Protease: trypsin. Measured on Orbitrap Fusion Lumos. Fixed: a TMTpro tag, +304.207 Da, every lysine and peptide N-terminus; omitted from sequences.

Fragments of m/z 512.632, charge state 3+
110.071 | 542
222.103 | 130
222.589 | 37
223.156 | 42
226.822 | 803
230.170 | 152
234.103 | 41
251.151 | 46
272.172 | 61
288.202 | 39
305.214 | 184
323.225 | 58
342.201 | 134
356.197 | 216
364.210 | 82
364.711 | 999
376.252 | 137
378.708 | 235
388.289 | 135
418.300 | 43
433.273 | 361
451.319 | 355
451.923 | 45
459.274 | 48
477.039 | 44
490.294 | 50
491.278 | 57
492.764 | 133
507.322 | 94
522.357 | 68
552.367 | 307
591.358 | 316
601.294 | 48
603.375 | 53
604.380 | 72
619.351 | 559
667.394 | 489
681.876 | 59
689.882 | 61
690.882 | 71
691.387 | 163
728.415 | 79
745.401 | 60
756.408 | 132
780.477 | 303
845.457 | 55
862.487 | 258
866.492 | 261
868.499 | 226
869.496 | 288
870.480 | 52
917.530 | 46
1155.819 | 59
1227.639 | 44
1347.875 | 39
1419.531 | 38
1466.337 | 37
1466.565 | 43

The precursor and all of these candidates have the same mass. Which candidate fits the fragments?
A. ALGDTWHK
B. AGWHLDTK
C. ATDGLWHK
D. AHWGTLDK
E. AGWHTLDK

B: AGWHLDTK.

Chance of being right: 99%
Matched peaks:
619.351 b(3)+
110.071 immonium H
667.394 y(3)+
433.273 b(2)+
451.319 y(1)+
591.358 a(3)+
552.367 y(2)+
780.477 y(4)+
869.496 b(5)+
378.708 b(4)++
305.214 whole tag
376.252 b(1)+
492.764 b(6)++
756.408 b(4)+
728.415 a(4)+
459.274 y(5)++
251.151 internal HL
917.530 y(5)+
223.156 internal HL-CO